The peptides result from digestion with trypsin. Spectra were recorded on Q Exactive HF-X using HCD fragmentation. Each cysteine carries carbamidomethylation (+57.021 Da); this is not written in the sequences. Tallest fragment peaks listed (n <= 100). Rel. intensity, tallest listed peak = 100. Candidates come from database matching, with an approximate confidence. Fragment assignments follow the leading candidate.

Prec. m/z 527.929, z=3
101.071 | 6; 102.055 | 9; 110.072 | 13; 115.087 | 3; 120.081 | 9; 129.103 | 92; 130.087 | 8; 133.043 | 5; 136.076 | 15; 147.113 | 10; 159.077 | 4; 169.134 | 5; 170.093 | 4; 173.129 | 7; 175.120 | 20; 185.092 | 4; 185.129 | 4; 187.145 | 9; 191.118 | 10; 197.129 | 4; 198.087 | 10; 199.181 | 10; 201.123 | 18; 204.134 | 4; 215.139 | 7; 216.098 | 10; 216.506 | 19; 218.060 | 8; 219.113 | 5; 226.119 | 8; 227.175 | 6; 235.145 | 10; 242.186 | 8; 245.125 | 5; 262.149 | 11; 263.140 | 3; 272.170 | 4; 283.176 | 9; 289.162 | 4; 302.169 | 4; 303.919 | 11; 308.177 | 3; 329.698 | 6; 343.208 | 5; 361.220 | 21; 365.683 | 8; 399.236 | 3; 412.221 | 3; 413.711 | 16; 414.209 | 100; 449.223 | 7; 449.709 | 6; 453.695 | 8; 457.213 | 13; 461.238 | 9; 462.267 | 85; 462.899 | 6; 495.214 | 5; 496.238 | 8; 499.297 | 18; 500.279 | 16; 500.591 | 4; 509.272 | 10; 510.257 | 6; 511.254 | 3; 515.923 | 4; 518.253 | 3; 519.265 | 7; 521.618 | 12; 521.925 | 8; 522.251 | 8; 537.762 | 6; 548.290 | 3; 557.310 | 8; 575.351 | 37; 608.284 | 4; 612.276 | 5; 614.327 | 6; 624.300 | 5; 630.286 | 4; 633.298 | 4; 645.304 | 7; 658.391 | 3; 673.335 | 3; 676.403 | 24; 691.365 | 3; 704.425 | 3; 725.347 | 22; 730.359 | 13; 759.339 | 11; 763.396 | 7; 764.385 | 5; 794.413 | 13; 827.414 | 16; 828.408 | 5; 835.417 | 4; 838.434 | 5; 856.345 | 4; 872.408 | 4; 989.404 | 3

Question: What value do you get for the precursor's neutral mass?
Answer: 1580.765 Da; that is (m/z − 1.00728) times 3.

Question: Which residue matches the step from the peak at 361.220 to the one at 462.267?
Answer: The interval measures 101.047 and matches threonine (T), residue mass 101.048.

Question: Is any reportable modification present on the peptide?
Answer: Yes, as follows: oxidation on M8.

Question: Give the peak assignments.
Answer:
133.04	immonium C(cam)
175.12	y_1
242.19	b_2
245.13	y_2-NH3
262.15	y_2
329.70	y_6-H2O++
343.21	y_3-H2O
361.22	y_3
412.22	y_7++
453.70	b_8++
462.27	y_4
495.21	b_9-H2O++
521.93	parent-H2O+++
522.25	parent-NH3+++
575.35	y_5
645.30	b_6
658.39	y_6-H2O
676.40	y_6
759.34	b_7

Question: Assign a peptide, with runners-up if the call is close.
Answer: IKGCADNM[+15.9949]TLTVSR
Confidence: very high, 99%
Probably mixed in: GGTLTQYEGK [z=2] - y_1 147.11, y_2 204.13, b_3 216.10, y_4 496.24, y_5 624.30, y_6 725.35, y_7 838.43